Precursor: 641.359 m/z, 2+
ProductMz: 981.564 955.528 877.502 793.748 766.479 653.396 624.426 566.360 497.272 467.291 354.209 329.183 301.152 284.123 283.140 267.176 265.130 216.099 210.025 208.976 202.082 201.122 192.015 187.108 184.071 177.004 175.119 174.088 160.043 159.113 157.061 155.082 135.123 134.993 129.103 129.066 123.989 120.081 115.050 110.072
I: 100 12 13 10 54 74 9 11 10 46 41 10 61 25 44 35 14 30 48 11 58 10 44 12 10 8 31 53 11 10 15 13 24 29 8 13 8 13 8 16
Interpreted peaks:
m/z 115.050: internal-GG
m/z 135.123: y1-H2O
m/z 159.113: internal-SV-CO
m/z 174.088: a2
m/z 184.071: b2-H2O
m/z 187.108: internal-SV
m/z 201.122: internal-IS
m/z 202.082: b2
m/z 216.099: internal-SQ
m/z 267.176: y3
m/z 283.140: b3-H2O
m/z 284.123: b3-NH3
m/z 301.152: b3
m/z 329.183: internal-SQI
m/z 354.209: y4
m/z 467.291: y5
m/z 566.360: y6
m/z 653.396: y7
m/z 766.479: y8
m/z 877.502: y9-NH3
m/z 981.564: y10
First choice: NSVSQISVLSGGK(+6.02) (prob. 99%)
PTMs: a heavy SILAC label on K13
Calculated monoisotopic mass: 1280.7032 Da
Backbone bonds with an ion: 8 of 12
Species: Mus musculus
Neutral mass: 1280.703 Da
Residues the ladder does not order: N1-S2, S4-Q5, G11-K13

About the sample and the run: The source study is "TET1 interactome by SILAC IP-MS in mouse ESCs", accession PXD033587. The sample material stems from Mus musculus. Sample conditions: material: embryonic stem cells; silac mix: Tet1 FLAG IP (light) vs empty vector IP (heavy). The proteins had been digested by trypsin. Measured on LTQ Orbitrap Velos (HCD).